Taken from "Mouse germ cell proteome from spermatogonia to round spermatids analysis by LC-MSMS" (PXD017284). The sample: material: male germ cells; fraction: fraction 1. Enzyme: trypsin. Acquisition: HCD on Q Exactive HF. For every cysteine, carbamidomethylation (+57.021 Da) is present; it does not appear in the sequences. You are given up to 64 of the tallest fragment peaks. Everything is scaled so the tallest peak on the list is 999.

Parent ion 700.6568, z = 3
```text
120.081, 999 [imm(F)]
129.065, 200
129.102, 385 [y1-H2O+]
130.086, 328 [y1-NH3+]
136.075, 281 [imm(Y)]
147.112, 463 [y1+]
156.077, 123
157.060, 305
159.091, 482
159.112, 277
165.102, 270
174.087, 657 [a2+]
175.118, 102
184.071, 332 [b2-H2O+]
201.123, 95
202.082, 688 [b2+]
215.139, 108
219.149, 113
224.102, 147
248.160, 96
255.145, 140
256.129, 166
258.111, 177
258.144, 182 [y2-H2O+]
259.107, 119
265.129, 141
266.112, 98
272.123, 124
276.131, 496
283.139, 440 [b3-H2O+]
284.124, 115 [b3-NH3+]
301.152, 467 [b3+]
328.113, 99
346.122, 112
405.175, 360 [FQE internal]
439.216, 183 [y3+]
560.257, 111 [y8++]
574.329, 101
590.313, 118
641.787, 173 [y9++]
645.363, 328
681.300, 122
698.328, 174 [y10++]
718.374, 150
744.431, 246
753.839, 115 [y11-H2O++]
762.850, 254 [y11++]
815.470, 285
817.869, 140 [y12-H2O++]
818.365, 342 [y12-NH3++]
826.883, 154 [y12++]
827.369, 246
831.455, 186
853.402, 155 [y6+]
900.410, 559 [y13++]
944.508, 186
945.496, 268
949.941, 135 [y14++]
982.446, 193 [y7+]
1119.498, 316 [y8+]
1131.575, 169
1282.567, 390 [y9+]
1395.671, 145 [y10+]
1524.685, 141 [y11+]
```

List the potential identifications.
NSVFQEIYHEREEYEK
Chance of being right: 0.99